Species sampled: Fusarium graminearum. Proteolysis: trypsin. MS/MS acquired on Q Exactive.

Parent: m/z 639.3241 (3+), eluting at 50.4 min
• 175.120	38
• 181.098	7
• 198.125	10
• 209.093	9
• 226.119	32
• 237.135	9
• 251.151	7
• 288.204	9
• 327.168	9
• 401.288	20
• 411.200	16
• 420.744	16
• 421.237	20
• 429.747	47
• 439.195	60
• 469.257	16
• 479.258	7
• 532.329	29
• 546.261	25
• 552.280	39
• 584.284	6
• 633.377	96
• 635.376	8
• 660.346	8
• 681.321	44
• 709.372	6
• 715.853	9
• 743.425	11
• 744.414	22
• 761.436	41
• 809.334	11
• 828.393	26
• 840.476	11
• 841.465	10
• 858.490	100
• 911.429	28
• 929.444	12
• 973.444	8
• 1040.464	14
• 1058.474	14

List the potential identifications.
SDVHIEFTEPQTMLIR
Match confidence: almost certain, 99%

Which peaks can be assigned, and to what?
ion	m/z
y7	858.490
y5	633.377
b4	439.195
y7²⁺	429.747
b6	681.321
y6	761.436
b5	552.280
y1	175.120
int PQ	226.119
y4	532.329
b8-H2O	911.429
b7	828.393
y6-NH3	744.414
y7-NH3²⁺	421.237
y3	401.288
y7-H2O²⁺	420.744
a4	411.200
b9	1058.474
b9-H2O	1040.464
b8	929.444
y7-H2O	840.476
y6-H2O	743.425
int PQ-CO	198.125
y7-NH3	841.465
y2	288.204
int PQT	327.168
int VH	237.135
int HI	251.151

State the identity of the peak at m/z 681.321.
Peak m/z 681.321 -> b6: the first 6 residues (SDVHIE), charge 1+.

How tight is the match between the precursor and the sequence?
Calculated m/z 639.3243 implies an error of -0.2 ppm.

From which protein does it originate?
SHSP domain-containing protein (FUG_LOCUS257723, A0A2H3G6S0, Gibberella zeae), residues 72 to 87.

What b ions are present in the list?
b4, b5, b6, b7, b8 and b9.